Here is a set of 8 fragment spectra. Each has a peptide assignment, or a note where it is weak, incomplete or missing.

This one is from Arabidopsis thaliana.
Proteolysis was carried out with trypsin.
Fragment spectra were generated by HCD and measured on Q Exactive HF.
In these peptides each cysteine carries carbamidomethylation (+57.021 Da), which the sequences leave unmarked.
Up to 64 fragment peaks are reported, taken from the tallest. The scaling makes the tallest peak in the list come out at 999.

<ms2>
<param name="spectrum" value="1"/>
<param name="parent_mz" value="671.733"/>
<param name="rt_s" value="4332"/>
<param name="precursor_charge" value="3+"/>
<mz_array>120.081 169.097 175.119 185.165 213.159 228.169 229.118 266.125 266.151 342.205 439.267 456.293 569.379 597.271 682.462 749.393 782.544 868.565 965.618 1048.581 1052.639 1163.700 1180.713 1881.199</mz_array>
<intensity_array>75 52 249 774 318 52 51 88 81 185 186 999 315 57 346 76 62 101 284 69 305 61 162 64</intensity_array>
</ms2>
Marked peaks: 169.10 (internal PA), 175.12 (y(1)), 185.17 (a(2)), 213.16 (b(2)), 229.12 (internal VE), 266.13 (internal QH), 342.21 (b(3)), 439.27 (y(4)-NH3), 456.29 (y(4)), 569.38 (y(5)), 682.46 (y(6)), 868.57 (y(8)), 965.62 (y(9)), 1048.58 (b(9)), 1052.64 (y(10)), 1180.71 (y(11))
Rank 1: LVELLQHQSPSVLIPALR (confidence 99%)
Modifications: none
Molecular formula: C92H157N25O25
Matched intensity: 89%

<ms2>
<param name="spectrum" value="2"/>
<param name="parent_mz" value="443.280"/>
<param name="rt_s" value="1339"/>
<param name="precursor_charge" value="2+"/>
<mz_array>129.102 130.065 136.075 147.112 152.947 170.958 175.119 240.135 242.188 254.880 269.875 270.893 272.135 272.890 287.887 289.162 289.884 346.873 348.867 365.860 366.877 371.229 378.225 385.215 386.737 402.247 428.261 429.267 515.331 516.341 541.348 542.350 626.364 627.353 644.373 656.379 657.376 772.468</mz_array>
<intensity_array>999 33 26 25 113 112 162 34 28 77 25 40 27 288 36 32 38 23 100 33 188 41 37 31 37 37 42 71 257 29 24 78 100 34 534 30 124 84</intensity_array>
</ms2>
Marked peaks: 175.12 (y(1)), 242.19 (b(2)), 272.14 (y(2)-NH3), 289.16 (y(2)), 371.23 (b(3)), 378.23 (y(6)-NH3++), 386.74 (y(6)++), 402.25 (y(3)), 515.33 (y(4)), 626.36 (y(5)-H2O), 627.35 (y(5)-NH3), 644.37 (y(5)), 772.47 (y(6))
Rank 1: IKELINR (confidence 98%)
Modifications: none
Molecular formula: C39H72N12O11
Matched intensity: 35%

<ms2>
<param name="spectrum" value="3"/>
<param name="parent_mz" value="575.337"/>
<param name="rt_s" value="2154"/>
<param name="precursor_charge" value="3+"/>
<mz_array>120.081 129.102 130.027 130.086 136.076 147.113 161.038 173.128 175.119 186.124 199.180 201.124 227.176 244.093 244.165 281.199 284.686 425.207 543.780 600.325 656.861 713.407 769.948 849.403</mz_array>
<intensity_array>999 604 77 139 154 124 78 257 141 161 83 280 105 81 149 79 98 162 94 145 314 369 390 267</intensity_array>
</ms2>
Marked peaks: 175.12 (y(1)), 186.12 (b(2)), 281.20 (b(3)-H2O), 543.78 (y(9)++), 600.33 (y(10)++), 656.86 (y(11)++), 713.41 (y(12)++), 769.95 (y(13)++)
Rank 1: GKLILISSNCPPLRR (confidence 90%)
Modifications: only the fixed ones
Molecular formula: C75H134N24O20S
Matched intensity: 32%

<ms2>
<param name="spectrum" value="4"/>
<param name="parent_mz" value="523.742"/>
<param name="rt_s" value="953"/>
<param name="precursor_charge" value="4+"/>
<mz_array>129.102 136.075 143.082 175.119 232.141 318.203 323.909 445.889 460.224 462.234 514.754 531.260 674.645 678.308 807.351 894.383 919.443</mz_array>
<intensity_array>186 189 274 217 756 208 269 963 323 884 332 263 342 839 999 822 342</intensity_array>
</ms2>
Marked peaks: 143.08 (b(2)), 175.12 (y(1)), 232.14 (y(2)), 462.23 (y(4)), 531.26 (b(11)++), 678.31 (y(6)), 807.35 (y(7)), 894.38 (y(8))
Rank 1: AAGAHRPVDADHSETDTEGR (confidence 90%)
Modifications: none
Molecular formula: C83H130N30O34
Matched intensity: 62%

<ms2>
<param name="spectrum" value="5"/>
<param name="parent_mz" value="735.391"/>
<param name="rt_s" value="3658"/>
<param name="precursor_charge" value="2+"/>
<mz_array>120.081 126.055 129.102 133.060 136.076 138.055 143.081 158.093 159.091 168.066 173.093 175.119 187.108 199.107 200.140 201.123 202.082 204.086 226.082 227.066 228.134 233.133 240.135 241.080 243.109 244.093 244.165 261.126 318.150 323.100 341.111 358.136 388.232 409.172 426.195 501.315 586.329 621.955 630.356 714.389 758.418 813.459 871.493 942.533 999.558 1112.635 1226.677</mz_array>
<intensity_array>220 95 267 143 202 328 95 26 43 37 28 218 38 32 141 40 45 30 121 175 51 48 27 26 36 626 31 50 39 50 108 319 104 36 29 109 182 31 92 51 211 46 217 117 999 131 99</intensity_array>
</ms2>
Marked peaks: 158.09 (y(1)-NH3), 175.12 (y(1)), 200.14 (internal NI-CO), 226.08 (b(2)-H2O), 227.07 (b(2)-NH3), 228.13 (internal NI), 243.11 (internal QN), 244.09 (b(2)), 341.11 (b(3)-NH3), 358.14 (b(3)), 388.23 (y(4)), 501.32 (y(5)), 630.36 (y(6)), 758.42 (y(7)), 871.49 (y(8)), 942.53 (y(9)), 999.56 (y(10)), 1112.64 (y(11)), 1226.68 (y(12))
Rank 1: DQNIGALQELGGVR (confidence 99%)
Modifications: none
Molecular formula: C61H104N20O22
Matched intensity: 63%

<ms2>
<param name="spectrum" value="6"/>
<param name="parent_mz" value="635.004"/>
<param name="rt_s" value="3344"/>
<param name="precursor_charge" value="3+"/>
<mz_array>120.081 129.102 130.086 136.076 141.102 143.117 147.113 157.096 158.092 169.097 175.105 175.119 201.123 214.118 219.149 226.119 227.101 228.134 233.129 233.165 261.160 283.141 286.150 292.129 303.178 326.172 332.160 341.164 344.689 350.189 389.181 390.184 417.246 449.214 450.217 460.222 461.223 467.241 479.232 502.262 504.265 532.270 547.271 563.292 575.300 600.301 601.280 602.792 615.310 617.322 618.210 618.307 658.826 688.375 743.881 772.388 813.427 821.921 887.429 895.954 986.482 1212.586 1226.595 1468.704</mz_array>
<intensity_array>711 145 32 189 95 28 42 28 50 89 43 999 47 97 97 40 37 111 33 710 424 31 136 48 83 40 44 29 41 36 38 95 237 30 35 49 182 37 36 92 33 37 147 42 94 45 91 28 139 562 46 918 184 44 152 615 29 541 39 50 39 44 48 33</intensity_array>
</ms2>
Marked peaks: 120.08 (imm(F)), 129.10 (internal VG-CO), 157.10 (internal VG), 158.09 (y(1)-NH3), 175.12 (y(1)), 201.12 (internal LS), 214.12 (internal VGG), 227.10 (internal PE), 228.13 (internal GGL), 233.17 (a(2)), 261.16 (b(2)), 286.15 (y(2)-H2O), 326.17 (internal PEV), 344.69 (y(5)++), 417.25 (b(4)), 502.26 (y(8)++), 532.27 (y(4)), 615.31 (y(10)++), 658.83 (y(11)++), 688.38 (y(5)), 743.88 (b(14)++), 772.39 (y(14)++), 821.92 (y(15)++), 887.43 (y(7)-NH3), 986.48 (y(8)-NH3), 1212.59 (y(10)-NH3)
Rank 1: IFVGGLSPEVTDRDLER (confidence 99%)
Modifications: none
Molecular formula: C83H135N23O28
Matched intensity: 61%

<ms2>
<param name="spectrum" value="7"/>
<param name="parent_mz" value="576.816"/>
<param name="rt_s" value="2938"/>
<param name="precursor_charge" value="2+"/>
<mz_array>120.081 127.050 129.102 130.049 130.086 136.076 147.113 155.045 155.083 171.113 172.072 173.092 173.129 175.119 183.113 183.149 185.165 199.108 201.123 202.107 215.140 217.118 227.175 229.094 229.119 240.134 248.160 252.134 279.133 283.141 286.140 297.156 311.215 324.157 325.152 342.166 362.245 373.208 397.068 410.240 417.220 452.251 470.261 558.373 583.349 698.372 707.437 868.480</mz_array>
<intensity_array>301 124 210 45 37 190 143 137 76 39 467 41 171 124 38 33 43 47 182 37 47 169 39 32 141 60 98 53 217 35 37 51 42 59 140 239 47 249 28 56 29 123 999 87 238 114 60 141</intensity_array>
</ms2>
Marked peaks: 129.10 (y(1)-H2O), 130.09 (y(1)-NH3), 147.11 (y(1)), 155.05 (b(2)-NH3), 171.11 (internal LG), 172.07 (b(2)), 201.12 (internal ID-CO), 229.12 (internal ID), 286.14 (internal GID), 324.16 (internal PPE), 325.15 (b(4)-NH3), 373.21 (y(3)), 452.25 (y(4)-H2O), 470.26 (y(4)), 583.35 (y(5)), 698.37 (y(6)), 868.48 (y(8))
Rank 1: GNLGIDLPPEK (confidence 99%)
Modifications: none
Molecular formula: C51H85N13O17
Matched intensity: 57%

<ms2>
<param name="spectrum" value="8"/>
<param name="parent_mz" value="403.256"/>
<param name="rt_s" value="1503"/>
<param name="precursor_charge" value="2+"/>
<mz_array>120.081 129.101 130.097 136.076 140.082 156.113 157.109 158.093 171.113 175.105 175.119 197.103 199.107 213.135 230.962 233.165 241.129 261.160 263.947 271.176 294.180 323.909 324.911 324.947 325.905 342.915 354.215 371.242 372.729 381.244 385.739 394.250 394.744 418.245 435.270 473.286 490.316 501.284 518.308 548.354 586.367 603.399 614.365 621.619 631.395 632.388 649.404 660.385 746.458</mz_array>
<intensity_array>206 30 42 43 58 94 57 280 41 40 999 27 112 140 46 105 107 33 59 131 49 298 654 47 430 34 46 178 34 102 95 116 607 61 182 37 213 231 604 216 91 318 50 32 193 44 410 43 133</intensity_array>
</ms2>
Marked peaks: 120.08 (imm(F)), 157.11 (y(1)-H2O), 158.09 (y(1)-NH3), 175.12 (y(1)), 233.17 (internal FL-CO), 261.16 (internal FL), 271.18 (y(2)-NH3), 354.22 (b(4)-NH3), 371.24 (b(4)), 394.25 (p-H2O++), 394.74 (p-NH3++), 418.25 (y(3)-NH3), 435.27 (y(3)), 490.32 (a(5)), 501.28 (b(5)-NH3), 518.31 (b(5)), 603.40 (a(6)), 614.37 (b(6)-NH3), 631.40 (b(6)), 660.39 (y(6)-NH3)
Rank 1: KGKGFLR (confidence 45%)